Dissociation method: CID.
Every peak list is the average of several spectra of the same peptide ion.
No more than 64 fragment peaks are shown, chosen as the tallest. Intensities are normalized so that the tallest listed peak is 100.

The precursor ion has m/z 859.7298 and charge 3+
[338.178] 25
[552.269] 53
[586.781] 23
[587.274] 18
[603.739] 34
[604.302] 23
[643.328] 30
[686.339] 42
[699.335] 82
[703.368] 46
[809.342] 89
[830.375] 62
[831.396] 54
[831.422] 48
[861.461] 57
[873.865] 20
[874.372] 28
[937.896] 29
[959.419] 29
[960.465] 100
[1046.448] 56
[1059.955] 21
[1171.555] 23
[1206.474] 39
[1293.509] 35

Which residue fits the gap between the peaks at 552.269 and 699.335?
Difference 147.066, in line with phenylalanine (F) (residue mass 147.068).

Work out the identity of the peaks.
[(338.178, "y2 +YR"), (552.269, "y4 +DV"), (699.335, "y5 +F"), (830.375, "y6 +M"), (959.419, "y7 +E"), (1046.448, "y8 +S"), (1206.474, "y9 +C[Carbamidomethyl]"), (603.739, "y9^2+"), (1293.509, "y10 +S"), (809.342, "y13^2+ +PNL"), (873.865, "y14^2+ +E"), (937.896, "y15^2+ +Q"), (604.302, "b6"), (703.368, "b7 +V"), (831.422, "b8 +Q"), (960.465, "b9 +E"), (1171.555, "b11 +PN"), (587.274, "b6-NH3"), (686.339, "b7-NH3"), (874.372, "y14^2+ isotope")]

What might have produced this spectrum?
VVNFSGVQEPNLSC[Carbamidomethyl]SEMFDVYR, 99%

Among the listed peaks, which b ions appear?
b6, b7, b8, b9 and b11.

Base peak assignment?
That's b9 at m/z 960.465, in other words the first 9 residues (VVNFSGVQE), charge 1+.